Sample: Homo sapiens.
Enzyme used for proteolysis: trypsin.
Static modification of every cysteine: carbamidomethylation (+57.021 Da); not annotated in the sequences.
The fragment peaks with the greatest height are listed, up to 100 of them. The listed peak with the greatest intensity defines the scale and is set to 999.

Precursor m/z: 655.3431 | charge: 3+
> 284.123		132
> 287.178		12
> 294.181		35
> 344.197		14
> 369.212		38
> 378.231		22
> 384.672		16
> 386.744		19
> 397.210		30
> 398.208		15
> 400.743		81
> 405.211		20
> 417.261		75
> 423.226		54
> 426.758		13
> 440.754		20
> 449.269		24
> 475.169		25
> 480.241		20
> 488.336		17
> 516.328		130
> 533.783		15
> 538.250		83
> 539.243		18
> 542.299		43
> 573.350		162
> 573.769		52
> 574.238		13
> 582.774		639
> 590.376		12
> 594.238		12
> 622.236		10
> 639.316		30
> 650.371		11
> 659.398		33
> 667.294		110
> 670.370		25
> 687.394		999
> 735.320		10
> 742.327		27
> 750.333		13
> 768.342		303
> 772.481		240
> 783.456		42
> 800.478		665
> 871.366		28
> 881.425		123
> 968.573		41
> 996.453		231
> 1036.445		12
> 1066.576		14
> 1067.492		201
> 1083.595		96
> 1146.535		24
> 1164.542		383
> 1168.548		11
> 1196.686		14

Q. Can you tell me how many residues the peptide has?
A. 17 residues.

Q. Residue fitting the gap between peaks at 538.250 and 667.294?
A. The match is glutamate (E): gap 129.044, residue mass 129.043.

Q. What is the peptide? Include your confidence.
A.
1. RLFVGNLPADITEDEFK	0.99

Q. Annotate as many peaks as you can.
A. 284.123 int PAD, 287.178 b5²⁺, 294.181 y2, 344.197 b6²⁺, 384.672 y6²⁺, 397.210 int LPAD, 400.743 b7²⁺, 405.211 y3-H2O, 417.261 b3, 423.226 y3, 440.754 b8-NH3²⁺, 449.269 b8²⁺, 475.169 int TEDE, 488.336 a4, 516.328 b4, 533.783 b10-NH3²⁺, 538.250 y4, 542.299 b10²⁺, 573.350 b5, 573.769 y10-H2O²⁺, 582.774 y10²⁺, 639.316 y11²⁺, 659.398 a6, 667.294 y5, 670.370 b6-NH3, 687.394 b6, 750.333 y6-H2O, 768.342 y6, 772.481 a7, 783.456 b7-NH3, 800.478 b7, 881.425 y7, 968.573 b9, 996.453 y8, 1066.576 b10-NH3, 1067.492 y9, 1083.595 b10, 1146.535 y10-H2O, 1164.542 y10, 1196.686 b11

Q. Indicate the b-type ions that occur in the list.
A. b3, b4, b5, b6, b7, b8, b9, b10 and b11.

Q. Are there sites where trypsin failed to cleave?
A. 1, on the C-terminal side of R1.